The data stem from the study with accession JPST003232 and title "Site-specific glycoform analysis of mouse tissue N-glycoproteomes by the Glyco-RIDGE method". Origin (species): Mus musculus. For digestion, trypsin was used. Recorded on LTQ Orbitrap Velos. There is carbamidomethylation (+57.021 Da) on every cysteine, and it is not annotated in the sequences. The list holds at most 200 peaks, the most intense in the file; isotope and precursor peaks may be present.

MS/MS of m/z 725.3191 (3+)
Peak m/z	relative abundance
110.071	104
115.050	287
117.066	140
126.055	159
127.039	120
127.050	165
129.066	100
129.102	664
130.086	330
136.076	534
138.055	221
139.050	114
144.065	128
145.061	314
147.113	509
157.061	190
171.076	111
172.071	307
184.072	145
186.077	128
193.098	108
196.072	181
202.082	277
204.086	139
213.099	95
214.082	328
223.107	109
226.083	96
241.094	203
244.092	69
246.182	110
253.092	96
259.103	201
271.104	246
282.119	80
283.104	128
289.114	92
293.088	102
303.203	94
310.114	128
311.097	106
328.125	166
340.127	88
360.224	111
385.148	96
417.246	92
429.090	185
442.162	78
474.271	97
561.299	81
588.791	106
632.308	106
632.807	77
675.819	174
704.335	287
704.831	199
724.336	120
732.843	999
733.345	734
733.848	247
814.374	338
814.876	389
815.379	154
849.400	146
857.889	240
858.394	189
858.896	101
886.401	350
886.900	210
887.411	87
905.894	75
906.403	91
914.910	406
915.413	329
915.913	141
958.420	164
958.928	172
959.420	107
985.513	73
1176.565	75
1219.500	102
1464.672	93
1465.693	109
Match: GGGSSGGSYGGSSGGGRGGSSSGGGGVK
Estimated confidence: very high, 99%
Mods: none; Elemental formula: C82H132N32O38; Calculated monoisotopic mass: 2172.9380 Da; Share of listed intensity explained: 73%; Backbone bonds with an ion: 20 of 27; Protein's organism: Mus musculus; Precursor neutral mass: 2172.935 Da; Termini: one end was not made by the enzyme
Labelled peaks:
y1 147.113
y2 246.182
y3 303.203
y4 360.224
y5 417.246
y6 474.271
y7 561.299
y11 849.400
y15 1176.565
y15++ 588.791
y16++ 632.308
y17++ 675.819
y18++ 704.335
y19 1464.672
y19++ 732.843
y20++ 814.374
y21++ 857.889
y22++ 886.401
y23++ 914.910
y24++ 958.420
b2 115.050
b3 172.071
b4 259.103
y1-H2O 129.102
y1-NH3 130.086
y23-H2O++ 905.894
y23-NH3++ 906.403
b4-H2O 241.094
b5-H2O 328.125
b6-H2O 385.148
b7-H2O 442.162
GS-CO internal 117.066
GS-H2O internal 127.050
GS internal 145.061
GGS-H2O internal 184.072
GGS internal 202.082
GGSS internal 289.114
imm Y 136.076
y16++ M+1 632.807
y18++ M+1 704.831
y19++ M+1 733.345
y19++ M+2 733.848
y20++ M+1 814.876
y20++ M+2 815.379
y21++ M+1 858.394
y21++ M+2 858.896
y22++ M+1 886.900
y23++ M+1 915.413
y23++ M+2 915.913
y24++ M+1 958.928